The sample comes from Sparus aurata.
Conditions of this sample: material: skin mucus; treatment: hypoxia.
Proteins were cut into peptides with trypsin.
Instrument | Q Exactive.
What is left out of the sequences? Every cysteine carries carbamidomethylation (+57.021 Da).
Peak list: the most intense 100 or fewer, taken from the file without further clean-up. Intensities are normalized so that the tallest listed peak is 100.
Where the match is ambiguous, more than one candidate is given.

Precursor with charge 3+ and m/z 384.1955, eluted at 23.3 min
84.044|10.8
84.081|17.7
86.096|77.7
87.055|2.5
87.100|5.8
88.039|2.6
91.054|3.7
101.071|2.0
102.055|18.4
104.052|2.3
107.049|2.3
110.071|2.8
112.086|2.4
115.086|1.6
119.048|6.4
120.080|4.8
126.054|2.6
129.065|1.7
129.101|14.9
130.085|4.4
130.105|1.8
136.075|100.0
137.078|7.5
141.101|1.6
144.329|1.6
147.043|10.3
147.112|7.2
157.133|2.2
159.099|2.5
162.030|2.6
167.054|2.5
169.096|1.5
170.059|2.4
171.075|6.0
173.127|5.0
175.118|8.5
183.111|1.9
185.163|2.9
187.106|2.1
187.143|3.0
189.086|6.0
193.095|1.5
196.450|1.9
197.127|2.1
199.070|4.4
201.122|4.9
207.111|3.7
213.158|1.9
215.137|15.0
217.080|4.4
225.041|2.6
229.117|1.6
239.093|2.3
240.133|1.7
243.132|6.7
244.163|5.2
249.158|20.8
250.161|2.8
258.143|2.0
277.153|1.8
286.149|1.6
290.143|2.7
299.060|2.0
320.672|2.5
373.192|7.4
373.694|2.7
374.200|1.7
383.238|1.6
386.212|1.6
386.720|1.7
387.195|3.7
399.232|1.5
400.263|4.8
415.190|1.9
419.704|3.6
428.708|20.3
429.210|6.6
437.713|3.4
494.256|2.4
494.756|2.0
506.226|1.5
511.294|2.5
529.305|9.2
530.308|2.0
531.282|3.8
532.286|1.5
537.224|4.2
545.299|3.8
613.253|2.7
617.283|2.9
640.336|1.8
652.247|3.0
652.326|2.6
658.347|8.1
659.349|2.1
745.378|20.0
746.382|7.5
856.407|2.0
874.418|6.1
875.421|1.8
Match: YLESEERPK (prob. 99%)
Mods: none | Theoretical neutral mass: 1149.5666 Da | Cleavages seen: 8 of 8 | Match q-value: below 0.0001 | Observed mass: 1149.565 Da
Peak assignments:
* 84.044 = immonium E-H2O
* 84.081 = immonium K-NH3
* 86.096 = immonium L/I
* 87.100 = immonium L/I M+1
* 102.055 = immonium E
* 112.086 = immonium R-NH3
* 129.101 = y1-H2O
* 130.085 = y1-NH3
* 130.105 = y1-H2O M+1
* 136.075 = immonium Y
* 137.078 = immonium Y M+1
* 147.112 = y1
* 189.086 = internal ES-CO
* 199.070 = internal ES-H2O
* 215.137 = internal LE-CO
* 217.080 = internal ES
* 243.132 = internal LE
* 244.163 = y2
* 249.158 = a2
* 250.161 = a2 M+1
* 277.153 = b2
* 286.149 = internal ER
* 320.672 = y5-H2O²⁺
* 373.192 = y6²⁺
* 373.694 = y6²⁺ M+1
* 400.263 = y3
* 415.190 = internal EER
* 428.708 = y7-H2O²⁺
* 429.210 = y7-H2O²⁺ M+1
* 437.713 = y7²⁺
* 494.256 = y8²⁺
* 494.756 = y8²⁺ M+1
* 511.294 = y4-H2O
* 529.305 = y4
* 530.308 = y4 M+1
* 640.336 = y5-H2O
* 658.347 = y5
* 659.349 = y5 M+1
* 745.378 = y6
* 746.382 = y6 M+1
* 856.407 = y7-H2O
* 874.418 = y7
* 875.421 = y7 M+1